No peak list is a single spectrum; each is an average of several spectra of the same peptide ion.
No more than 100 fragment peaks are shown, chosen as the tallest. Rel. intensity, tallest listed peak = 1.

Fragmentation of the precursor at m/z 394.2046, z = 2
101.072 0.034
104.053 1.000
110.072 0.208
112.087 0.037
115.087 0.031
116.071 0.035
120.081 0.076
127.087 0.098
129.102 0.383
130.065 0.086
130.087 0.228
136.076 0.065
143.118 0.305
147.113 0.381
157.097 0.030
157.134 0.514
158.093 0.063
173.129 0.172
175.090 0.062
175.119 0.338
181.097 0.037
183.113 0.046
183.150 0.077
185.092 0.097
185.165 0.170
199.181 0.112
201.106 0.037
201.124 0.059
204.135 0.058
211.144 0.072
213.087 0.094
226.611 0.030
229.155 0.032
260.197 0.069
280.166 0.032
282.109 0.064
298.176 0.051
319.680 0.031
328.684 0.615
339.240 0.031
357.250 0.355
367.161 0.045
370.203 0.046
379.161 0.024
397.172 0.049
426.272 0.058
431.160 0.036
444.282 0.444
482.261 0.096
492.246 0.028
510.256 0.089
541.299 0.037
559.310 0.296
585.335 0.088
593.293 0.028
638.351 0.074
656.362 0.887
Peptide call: MPDSPLK - 99%
Mods: none; Elemental formula: C34H58N8O11S; Share of listed intensity explained: 64%; Residues the ladder does not order: none
Explained peaks: 104.053 [immonium M], 656.362 [y_6], 328.684 [y_6^2], 444.282 [y_4], 129.102 [y_1-H2O], 147.113 [y_1], 357.250 [y_3], 559.310 [y_5], 130.087 [y_1-NH3], 185.092 [SP internal], 213.087 [PD internal], 510.256 [PDSPL internal], 183.150 [PL-CO internal], 638.351 [y_6-H2O], 211.144 [PL internal], 260.197 [y_2], 426.272 [y_4-H2O], 298.176 [SPL internal], 397.172 [PDSP internal], 201.106 [a_2], 541.299 [y_5-H2O], 431.160 [b_4], 280.166 [SPL-H2O internal], 339.240 [y_3-H2O], 319.680 [y_6-H2O^2], 157.097 [SP-CO internal]

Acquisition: The sample was prepared from Escherichia coli. Fragmentation method: HCD.